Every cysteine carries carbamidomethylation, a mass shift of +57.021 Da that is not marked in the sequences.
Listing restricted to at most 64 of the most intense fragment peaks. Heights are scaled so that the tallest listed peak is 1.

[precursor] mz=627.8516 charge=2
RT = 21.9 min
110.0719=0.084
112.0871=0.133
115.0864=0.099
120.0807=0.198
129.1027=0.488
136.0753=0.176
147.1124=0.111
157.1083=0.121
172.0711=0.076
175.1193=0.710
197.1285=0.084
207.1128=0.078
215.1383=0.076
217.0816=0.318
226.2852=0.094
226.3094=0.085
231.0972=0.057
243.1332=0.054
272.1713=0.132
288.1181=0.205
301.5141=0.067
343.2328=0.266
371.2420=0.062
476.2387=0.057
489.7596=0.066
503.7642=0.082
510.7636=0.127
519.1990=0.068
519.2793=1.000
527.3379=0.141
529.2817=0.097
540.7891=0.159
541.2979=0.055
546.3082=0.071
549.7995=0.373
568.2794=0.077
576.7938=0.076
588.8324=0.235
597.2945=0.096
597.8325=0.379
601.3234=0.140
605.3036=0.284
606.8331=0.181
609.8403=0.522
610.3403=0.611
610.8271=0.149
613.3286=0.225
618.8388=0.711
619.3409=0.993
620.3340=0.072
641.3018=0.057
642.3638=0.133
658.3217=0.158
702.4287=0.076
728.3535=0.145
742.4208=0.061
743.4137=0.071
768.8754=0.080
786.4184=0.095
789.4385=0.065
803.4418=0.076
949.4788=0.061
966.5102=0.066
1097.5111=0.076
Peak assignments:
175.1193: y1 +R
272.1713: y2 +P
371.2420: y3 +V
527.3379: y4 +R
642.3638: y5 +D
243.1332: b2 +EL
613.3286: b5 +VRD
728.3535: b6 +D
540.7891: b9++ +RVP
157.1083: y1-H2O
966.5102: b8-NH3
215.1383: a2
618.8388: parent-H2O++
619.3409: parent-NH3++
112.0871: imm R-NH3
Peptide matches:
1. ELVRDDRVPR (secure, 99%)
Formula: C52H91N19O17; Theoretical neutral mass: 1253.6840 Da; Bonds covered: 6 of 9; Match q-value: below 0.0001; Source protein: PHP domain-containing protein (OGH68_24100, A0ABY6IB51); Protein positions: 91-100; Protein's organism: Streptomyces peucetius; Measured neutral mass: 1253.689 Da; Residues the ladder does not order: E1-L2, V3-D5

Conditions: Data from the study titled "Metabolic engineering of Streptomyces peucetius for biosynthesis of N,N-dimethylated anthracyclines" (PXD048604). Sample source (organism): Streptomyces peucetius subsp. caesius. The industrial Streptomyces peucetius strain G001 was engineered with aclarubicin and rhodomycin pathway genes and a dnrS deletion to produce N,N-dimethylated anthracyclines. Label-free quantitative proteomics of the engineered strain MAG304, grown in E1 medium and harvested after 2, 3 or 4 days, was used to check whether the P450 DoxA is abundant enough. The peptides result from digestion with trypsin. Acquisition details: instrument Q Exactive HF, fragmentation HCD.